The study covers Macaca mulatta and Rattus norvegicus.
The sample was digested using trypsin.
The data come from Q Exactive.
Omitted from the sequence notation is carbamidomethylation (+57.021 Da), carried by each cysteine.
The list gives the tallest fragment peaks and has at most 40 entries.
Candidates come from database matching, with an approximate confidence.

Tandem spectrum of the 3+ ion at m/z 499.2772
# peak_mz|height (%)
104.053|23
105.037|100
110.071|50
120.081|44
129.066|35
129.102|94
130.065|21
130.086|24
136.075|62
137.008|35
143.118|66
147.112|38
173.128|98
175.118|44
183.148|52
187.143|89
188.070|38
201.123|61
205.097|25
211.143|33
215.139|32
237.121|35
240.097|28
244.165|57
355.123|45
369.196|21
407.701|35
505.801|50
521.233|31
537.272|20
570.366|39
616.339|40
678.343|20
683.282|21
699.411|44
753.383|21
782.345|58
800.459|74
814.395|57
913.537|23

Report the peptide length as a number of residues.
The peptide is 13 residues long.

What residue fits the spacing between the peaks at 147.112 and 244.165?
The difference is 97.053, which corresponds to proline (P), residue mass 97.053.

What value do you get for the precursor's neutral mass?
1494.810 Da, from (m/z − 1.00728) × 3.

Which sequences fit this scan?
EQDLPLTEAVRPK - 99%

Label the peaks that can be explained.
129.10	y1-H2O
130.09	y1-NH3
147.11	y1
240.10	b2-H2O
244.17	y2
355.12	b3-H2O
505.80	y9++
570.37	y5
678.34	b6-H2O
699.41	y6
800.46	y7
913.54	y8

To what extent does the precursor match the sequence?
Error +3.7 ppm vs. calculated m/z 499.2753.

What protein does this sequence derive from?
Synapse-associated protein 1 (SYAP1, G7NSB4, Macaca mulatta), residues 235 to 247.

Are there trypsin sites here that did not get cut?
Missed sites: 0.